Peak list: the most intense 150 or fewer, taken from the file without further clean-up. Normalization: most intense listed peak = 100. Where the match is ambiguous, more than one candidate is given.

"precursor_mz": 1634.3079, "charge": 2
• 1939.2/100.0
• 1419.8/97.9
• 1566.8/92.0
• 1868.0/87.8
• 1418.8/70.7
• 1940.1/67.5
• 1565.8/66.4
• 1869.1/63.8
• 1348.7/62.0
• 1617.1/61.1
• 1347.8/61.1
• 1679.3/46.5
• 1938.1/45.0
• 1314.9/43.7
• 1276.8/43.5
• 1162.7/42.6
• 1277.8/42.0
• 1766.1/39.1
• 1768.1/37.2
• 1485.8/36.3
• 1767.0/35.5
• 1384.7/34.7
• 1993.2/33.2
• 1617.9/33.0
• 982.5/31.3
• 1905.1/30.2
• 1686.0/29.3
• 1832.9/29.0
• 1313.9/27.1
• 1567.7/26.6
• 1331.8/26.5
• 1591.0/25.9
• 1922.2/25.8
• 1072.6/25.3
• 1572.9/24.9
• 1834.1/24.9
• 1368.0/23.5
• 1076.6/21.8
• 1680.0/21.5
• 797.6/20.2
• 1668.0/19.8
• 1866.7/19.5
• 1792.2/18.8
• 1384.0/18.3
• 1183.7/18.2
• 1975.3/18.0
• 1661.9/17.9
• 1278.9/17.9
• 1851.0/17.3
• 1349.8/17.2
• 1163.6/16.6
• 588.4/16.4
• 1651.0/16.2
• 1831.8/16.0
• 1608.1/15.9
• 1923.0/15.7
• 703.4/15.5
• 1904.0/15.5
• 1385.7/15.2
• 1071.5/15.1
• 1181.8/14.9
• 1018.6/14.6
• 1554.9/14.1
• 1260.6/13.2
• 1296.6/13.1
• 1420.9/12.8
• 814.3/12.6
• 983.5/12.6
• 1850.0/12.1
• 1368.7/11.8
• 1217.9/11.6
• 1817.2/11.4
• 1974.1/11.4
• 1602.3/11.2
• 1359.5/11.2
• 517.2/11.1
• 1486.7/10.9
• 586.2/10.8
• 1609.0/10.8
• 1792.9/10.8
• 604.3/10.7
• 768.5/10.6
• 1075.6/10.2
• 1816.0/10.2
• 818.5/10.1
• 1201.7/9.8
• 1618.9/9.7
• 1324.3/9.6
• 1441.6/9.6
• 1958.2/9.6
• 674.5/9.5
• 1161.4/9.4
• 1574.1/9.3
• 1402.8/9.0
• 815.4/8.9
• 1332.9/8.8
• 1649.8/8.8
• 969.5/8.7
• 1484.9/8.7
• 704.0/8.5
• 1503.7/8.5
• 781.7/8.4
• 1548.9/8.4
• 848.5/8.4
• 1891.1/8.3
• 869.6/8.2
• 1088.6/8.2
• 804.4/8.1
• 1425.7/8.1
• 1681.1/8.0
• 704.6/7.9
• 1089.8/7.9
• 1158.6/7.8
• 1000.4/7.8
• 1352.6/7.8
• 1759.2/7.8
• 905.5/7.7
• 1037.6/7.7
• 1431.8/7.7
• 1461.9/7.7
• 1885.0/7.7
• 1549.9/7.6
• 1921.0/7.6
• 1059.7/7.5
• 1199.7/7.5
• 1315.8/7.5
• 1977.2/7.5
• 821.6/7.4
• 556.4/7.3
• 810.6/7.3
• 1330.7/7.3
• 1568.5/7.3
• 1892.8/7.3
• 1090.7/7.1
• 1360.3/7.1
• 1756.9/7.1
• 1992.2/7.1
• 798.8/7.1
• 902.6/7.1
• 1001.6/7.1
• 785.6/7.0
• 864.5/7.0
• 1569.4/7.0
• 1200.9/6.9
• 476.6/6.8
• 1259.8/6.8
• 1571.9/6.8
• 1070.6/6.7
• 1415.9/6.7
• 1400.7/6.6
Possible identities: {"QNQYSPLSVAELATSLFAANSGSLDDIDVNK": 0.99}
Calculated monoisotopic mass: 3266.5943 Da
Mass error: +2.1 ppm
Intensity explained: 30%
Order not fixed by the main ion series: Q1-Y4, P6-A10, E11-L12, A13-T14, S15-L16, S23-L24, I27-K31
Ion assignments:
588.4  y5
703.4  y6 +D
818.5  y7 +D
1018.6  y9 +SL
1075.6  y10 +G
1162.7  y11 +S
1276.8  y12 +N
1347.8  y13 +A
1418.8  y14 +A
1565.8  y15 +F
1766.1  y17 +SL
1938.1  y19 +AT
1324.3  y26^2
1368.0  y27^2 +S
1088.6  b10
1992.2  b19
1259.8  y12-NH3
1400.7  y14-H2O
1548.9  y15-NH3
1661.9  y16-NH3
604.3  b5-NH3
1070.6  b10-H2O
1199.7  b11-H2O
1384.7  b13-NH3
1484.9  b14-H2O
1571.9  b15-H2O
1572.9  b15-NH3
1686.0  b16-NH3
1974.1  b19-H2O
1850.0  b17 or y18-NH3
1163.6  y11 isotope
1200.9  b11-H2O isotope
1277.8  y12 isotope
1348.7  y13 isotope
1385.7  b13-NH3 isotope
1549.9  y15-NH3 isotope
1574.1  b15-NH3 isotope
1767.0  y17 isotope

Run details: Organisms in this study: Bathymodiolus thermophilus and Bathymodiolus azoricus. Conditions of this sample: material: gill tissue. The digesting enzyme was trypsin. Expect fragment mass errors of up to 0.5 m/z.